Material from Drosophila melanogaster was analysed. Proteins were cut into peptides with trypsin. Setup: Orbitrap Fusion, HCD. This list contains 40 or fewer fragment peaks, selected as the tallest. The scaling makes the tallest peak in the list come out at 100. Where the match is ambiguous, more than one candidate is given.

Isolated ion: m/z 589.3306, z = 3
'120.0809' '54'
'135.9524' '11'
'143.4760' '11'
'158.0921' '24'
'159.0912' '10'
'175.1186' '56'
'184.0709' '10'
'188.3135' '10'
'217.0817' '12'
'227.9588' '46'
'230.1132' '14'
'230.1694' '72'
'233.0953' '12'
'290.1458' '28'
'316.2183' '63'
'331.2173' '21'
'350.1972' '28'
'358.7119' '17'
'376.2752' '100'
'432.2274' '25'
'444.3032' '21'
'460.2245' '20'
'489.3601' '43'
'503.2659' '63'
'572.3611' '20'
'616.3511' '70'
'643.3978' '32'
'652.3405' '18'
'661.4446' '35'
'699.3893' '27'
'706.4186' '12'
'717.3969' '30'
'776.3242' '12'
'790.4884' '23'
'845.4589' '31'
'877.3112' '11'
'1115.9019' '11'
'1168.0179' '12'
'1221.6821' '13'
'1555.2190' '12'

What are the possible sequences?
[TMT6plex]-SDALTQMEATIK[TMT6plex]
Estimated confidence: 99%
Lower-ranked matches: none

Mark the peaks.
230.1694 is whole tag, 376.2752 is y1, 432.2274 is b2, 489.3601 is y2, 503.2659 is b3, 616.3511 is b4, 661.4446 is y4, 699.3893 is b5-H2O, 717.3969 is b5, 790.4884 is y5, 845.4589 is b6